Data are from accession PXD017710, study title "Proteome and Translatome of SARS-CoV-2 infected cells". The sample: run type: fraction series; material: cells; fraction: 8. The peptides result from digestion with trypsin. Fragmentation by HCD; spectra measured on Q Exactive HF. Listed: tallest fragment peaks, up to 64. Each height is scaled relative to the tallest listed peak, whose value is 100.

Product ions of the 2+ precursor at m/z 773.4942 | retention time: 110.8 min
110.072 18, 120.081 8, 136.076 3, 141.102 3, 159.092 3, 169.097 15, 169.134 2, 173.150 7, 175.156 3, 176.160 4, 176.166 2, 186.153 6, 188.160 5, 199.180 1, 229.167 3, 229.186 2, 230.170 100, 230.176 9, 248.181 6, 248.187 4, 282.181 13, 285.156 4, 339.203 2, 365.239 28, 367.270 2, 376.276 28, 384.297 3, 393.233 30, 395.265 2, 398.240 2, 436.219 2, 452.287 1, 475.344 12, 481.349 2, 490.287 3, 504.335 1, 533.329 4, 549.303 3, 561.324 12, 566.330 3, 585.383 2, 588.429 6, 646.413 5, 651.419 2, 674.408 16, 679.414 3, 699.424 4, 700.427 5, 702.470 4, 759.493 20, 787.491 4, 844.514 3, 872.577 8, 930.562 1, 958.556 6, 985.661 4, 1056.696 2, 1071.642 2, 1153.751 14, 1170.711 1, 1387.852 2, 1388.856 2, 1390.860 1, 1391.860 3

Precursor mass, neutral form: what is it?
Applying (m/z − 1.00728) × 2 yields 1544.974 Da.

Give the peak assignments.
- imm Y, 136.08
- PA-CO internal, 141.10
- PA internal, 169.10
- whole tag, 230.17
- PAL internal, 282.18
- IGN internal, 285.16
- a1, 365.24
- y1, 376.28
- b1, 393.23
- PALI internal, 395.27
- LIGN internal, 398.24
- PALIG internal, 452.29
- y2, 475.34
- b2, 490.29
- a3, 533.33
- b3, 561.32
- PALIGN internal, 566.33
- y3, 588.43
- a4, 646.41
- b4, 674.41
- y4, 702.47
- y5, 759.49
- b5, 787.49
- b6, 844.51
- y6, 872.58
- a7, 930.56
- b7, 958.56
- y7, 985.66
- y8, 1056.70
- b8, 1071.64
- y9, 1153.75
- b9, 1170.71

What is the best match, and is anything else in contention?
[TMT6plex]-YPALIGNLVK[TMT6plex]
Reliability: 99%

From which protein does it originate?
Large ribosomal subunit protein bL20m (MRPL20, Q9BYC9), residues 83 to 92.

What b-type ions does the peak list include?
b1, b2, b3, b4, b5, b6, b7, b8 and b9.

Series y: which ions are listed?
y1, y2, y3, y4, y5, y6, y7, y8 and y9.